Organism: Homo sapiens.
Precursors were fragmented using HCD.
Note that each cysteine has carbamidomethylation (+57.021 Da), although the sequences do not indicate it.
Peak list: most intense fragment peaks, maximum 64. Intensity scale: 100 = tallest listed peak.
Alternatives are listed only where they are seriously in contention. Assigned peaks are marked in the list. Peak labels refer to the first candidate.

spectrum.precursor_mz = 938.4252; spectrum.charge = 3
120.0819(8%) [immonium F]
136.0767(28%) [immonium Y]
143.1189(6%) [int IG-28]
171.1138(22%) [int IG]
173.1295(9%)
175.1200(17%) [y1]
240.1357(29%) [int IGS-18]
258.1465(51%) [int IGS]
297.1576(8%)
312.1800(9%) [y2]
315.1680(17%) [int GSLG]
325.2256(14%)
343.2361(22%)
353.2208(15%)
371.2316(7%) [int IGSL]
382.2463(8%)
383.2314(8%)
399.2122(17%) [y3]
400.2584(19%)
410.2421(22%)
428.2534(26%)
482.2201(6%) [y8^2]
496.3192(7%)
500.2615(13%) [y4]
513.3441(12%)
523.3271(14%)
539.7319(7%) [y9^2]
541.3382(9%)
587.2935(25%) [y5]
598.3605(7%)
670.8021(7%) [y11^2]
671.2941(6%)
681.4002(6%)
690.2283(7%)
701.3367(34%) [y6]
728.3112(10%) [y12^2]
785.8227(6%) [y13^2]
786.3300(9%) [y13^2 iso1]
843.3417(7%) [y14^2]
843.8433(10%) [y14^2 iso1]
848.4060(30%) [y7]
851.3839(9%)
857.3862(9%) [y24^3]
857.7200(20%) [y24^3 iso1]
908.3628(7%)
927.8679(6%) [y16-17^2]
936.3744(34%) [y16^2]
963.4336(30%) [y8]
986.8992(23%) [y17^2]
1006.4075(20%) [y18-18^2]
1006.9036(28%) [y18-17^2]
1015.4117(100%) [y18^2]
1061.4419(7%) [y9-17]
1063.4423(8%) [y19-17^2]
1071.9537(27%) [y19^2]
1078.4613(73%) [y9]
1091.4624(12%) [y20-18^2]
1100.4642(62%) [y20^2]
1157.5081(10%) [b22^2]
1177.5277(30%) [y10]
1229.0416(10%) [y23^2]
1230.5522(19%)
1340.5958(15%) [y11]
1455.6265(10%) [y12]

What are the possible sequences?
{"DKIGSLGLGTGEDDDYVDDFNSTSHR": "near certain"}